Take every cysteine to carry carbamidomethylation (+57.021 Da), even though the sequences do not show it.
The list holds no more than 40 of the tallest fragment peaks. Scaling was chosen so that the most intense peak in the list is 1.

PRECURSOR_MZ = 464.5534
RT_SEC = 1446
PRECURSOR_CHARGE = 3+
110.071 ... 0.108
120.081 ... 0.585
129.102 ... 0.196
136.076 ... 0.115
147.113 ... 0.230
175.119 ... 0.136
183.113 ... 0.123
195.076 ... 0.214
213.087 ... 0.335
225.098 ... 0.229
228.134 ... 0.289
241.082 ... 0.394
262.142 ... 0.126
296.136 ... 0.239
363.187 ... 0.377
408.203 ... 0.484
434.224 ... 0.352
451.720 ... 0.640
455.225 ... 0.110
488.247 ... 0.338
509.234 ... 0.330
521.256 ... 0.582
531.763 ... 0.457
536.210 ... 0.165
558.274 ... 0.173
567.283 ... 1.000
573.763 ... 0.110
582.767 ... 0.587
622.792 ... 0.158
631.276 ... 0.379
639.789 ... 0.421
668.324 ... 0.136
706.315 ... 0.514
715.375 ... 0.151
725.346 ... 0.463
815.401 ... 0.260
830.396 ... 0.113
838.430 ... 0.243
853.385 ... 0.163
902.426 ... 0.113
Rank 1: EEASHLGFSATDK
P(correct): 0.99
Other contenders: none close
PTMs: none
Backbone bonds with an ion: 11 of 12
Annotated peaks: 110.071 = Imm-H, 120.081 = Imm-F, 129.102 = y1-H2O, 147.113 = y1, 225.098 = internal SH, 241.082 = b2-H2O, 262.142 = y2, 296.136 = internal ASH, 363.187 = y3, 434.224 = y4, 488.247 = y9++, 521.256 = y5, 531.763 = y10++, 536.210 = b5-H2O, 558.274 = y11-H2O++, 567.283 = y11++, 668.324 = y6, 706.315 = b7-H2O, 725.346 = y7, 838.430 = y8, 853.385 = b8-H2O

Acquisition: Recorded for this sample: run type: standard. Fragmented using HCD. Origin: chemical peptide synthesis.